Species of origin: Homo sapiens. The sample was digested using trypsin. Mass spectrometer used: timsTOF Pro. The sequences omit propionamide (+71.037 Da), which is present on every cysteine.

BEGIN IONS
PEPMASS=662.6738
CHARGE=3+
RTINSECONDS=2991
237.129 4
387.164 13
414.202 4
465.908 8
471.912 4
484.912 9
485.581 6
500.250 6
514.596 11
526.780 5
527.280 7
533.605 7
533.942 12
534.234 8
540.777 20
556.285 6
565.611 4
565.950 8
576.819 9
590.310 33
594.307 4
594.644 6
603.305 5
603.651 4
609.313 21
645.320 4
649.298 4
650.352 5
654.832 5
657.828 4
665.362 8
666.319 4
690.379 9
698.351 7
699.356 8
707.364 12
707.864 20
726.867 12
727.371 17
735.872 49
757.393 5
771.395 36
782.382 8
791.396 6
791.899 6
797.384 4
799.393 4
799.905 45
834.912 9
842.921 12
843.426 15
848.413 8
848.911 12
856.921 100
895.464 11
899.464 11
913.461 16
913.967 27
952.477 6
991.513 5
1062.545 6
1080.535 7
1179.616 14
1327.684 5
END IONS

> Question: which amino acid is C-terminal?
The residue is alanine (A).

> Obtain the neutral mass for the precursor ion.
1985.000 Da, found by subtracting 1.00728 from the m/z and multiplying the difference by 3.

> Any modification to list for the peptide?
No, there is none to report.

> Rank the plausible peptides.
#1 TKEQASHLGGAVFSGAGNIAA: secure, 99%

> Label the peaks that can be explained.
540.777 -> b(11)(2+), 590.310 -> b(12)(2+), 645.320 -> b(6), 654.832 -> b(13)-H2O(2+), 698.351 -> b(14)-H2O(2+), 707.364 -> b(14)(2+), 707.864 -> b(14)(2+) M+1, 726.867 -> b(15)-H2O(2+), 727.371 -> b(15)-H2O(2+) M+1, 735.872 -> b(15)(2+), 771.395 -> b(16)(2+), 782.382 -> b(7), 791.396 -> b(17)-NH3(2+), 791.899 -> b(17)-NH3(2+) M+1, 799.905 -> b(17)(2+), 848.413 -> b(18)-NH3(2+), 848.911 -> b(18)-NH3(2+) M+1, 856.921 -> b(18)(2+), 895.464 -> b(8), 913.461 -> b(19)(2+), 913.967 -> b(19)(2+) M+1, 952.477 -> b(9), 991.513 -> b(10)-H2O, 1062.545 -> b(11)-H2O, 1080.535 -> b(11), 1179.616 -> b(12)

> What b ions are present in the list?
b6, b7, b8, b9, b11, b12, b14, b15, b16, b17, b18 and b19.

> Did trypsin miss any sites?
1 left uncut: after K2.

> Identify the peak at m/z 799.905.
The peak at m/z 799.905 is assigned to b(17)(2+), which represents the first 17 residues (TKEQASHLGGAVFSGAG), charge 2+.

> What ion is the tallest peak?
The peak at m/z 856.921 is the ion b(18)(2+), which here means the first 18 residues (TKEQASHLGGAVFSGAGN), charge 2+.